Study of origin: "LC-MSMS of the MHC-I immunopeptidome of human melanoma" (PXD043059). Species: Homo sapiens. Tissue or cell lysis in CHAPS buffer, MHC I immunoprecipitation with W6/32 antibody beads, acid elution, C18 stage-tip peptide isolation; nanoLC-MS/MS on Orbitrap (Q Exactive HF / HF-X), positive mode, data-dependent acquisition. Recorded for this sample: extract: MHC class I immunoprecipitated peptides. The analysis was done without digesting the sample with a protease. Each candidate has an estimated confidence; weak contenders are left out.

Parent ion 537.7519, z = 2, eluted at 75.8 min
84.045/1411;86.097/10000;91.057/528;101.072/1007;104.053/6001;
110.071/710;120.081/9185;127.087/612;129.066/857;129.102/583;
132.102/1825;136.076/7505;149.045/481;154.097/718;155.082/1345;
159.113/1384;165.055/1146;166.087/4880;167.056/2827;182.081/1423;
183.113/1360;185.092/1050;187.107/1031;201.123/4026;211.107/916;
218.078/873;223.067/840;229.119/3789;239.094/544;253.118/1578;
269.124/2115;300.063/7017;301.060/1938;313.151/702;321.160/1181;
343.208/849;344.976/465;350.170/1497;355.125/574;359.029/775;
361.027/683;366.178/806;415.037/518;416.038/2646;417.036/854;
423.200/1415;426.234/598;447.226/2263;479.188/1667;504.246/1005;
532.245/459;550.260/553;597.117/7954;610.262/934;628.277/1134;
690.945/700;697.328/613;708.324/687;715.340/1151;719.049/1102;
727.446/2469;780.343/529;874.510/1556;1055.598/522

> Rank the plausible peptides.
EVMPNGPPSF
Confidence: 99%

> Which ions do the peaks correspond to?
ion	m/z
y1	166.09
y2	253.12
y3	350.17
y4	447.23
y5	504.25
y7	715.34
b2	229.12
b6	628.28
y7-18	697.33
b2-18	211.11
b6-18	610.26
a2	201.12
internal PNG	269.12
internal PNGP	366.18
internal PNGPPS	550.26
imm. E-18	84.05
imm. M	104.05
imm. F	120.08